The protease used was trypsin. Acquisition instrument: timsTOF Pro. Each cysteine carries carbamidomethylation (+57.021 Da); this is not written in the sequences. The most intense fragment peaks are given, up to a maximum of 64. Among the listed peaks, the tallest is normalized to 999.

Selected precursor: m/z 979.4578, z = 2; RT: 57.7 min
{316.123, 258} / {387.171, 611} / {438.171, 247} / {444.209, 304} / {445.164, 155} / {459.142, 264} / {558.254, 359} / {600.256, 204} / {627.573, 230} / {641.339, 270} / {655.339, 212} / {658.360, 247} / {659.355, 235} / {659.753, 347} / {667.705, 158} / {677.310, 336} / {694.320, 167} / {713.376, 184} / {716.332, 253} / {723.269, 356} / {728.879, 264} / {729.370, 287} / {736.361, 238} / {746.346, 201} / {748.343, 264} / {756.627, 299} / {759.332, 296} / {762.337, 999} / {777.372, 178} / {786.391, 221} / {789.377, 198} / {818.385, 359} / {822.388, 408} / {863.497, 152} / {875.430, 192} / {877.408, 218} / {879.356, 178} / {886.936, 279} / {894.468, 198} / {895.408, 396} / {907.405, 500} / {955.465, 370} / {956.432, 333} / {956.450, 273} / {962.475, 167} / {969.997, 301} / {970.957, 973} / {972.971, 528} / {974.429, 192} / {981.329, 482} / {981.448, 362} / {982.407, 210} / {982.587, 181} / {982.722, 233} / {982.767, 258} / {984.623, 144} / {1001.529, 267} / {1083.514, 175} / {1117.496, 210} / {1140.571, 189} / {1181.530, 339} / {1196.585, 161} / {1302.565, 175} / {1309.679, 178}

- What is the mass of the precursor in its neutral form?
  Computed: 1956.901 Da. Method: (m/z − 1.00728) × 2.

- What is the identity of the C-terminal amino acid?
  Residue: arginine (R).

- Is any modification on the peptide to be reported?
  Nope.

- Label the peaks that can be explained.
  [(641.339, "y5-NH3"), (655.339, "y10^2+"), (658.360, "y5"), (728.879, "y11^2+"), (762.337, "b6"), (818.385, "y6"), (875.430, "b7"), (955.465, "y7"), (970.957, "parent-NH3^2+"), (1083.514, "y8"), (1196.585, "y9"), (1309.679, "y10")]

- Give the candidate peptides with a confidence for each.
  GEEWFILQHCPTWVR, 99%